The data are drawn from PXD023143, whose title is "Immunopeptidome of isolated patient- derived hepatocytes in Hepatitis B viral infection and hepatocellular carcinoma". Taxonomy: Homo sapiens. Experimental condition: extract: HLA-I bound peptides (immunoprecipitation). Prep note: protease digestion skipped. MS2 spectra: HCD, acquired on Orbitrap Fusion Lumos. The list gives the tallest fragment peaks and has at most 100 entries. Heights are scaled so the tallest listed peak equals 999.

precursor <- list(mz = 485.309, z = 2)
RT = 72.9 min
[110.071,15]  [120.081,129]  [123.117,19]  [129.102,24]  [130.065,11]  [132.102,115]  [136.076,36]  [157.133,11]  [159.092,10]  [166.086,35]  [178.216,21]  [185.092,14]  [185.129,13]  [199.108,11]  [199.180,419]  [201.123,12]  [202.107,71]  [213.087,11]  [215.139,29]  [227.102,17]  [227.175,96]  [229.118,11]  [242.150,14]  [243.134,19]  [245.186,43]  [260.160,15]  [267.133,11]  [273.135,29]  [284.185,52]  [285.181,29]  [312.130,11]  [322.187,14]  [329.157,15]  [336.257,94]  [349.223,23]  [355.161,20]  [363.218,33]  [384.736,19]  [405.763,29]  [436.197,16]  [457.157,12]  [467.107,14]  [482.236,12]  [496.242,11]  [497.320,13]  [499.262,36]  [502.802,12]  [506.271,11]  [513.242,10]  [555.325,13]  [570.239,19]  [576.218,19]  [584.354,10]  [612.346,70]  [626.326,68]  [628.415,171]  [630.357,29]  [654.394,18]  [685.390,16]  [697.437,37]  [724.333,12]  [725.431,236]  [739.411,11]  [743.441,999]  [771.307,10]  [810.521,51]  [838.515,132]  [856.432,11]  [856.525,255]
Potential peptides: {"LLDGRVALL": "secure"}
Molecular formula: C44H80N12O12
Calculated monoisotopic mass: 968.6019 Da
Intensity explained: 68%
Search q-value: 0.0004
From protein: Patatin-like phospholipase domain-containing protein 7 (PNPLA7, Q6ZV29)
Residues: 470-478
Protein's organism: Homo sapiens
Observed mass: 968.603 Da
Peaks accounted for: 132.102 (y1); 157.133 (int AL-CO); 185.129 (int AL); 199.180 (a2); 201.123 (int LD-CO); 227.175 (b2); 229.118 (int LD); 245.186 (y2); 329.157 (int DGR); 363.218 (b7++); 555.325 (b5); 628.415 (y6); 654.394 (b6); 697.437 (a7); 725.431 (b7); 743.441 (y7); 810.521 (a8); 838.515 (b8); 856.525 (y8)